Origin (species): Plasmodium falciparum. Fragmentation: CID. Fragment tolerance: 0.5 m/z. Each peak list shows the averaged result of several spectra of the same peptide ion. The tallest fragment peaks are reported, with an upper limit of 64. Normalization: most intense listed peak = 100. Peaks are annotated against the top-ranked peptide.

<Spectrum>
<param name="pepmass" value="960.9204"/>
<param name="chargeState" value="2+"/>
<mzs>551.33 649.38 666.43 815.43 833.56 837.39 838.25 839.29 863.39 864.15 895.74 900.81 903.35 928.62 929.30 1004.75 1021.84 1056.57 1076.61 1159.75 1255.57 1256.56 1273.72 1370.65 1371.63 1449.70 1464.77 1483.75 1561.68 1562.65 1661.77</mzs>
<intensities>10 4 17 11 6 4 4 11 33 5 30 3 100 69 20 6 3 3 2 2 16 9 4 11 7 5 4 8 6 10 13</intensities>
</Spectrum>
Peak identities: 1255.57 y10, 1370.65 y11, 1483.75 y12, 903.35 y15 2+, 551.33 b5, 666.43 b6, 1561.68 b13, 928.62 y8-H3PO4, 1056.57 y9-H3PO4, 837.39 y14-H2O 2+, 649.38 b6-NH3, 1562.65 b14-H3PO4, 839.29 b15-H3PO4 2+, 1256.56 y10 M+1, 1371.63 y11 M+1
Peptide candidates:
1. DNHALDTQES[Phospho]QELVNK, probability 0.90
2. DNHALDT[Phospho]QESQELVNK, probability 0.05
Calculated monoisotopic mass: 1919.8262 Da
Taxon: Plasmodium falciparum
Order not shown by the fragments: N2-A4, T7-L13, V14-K16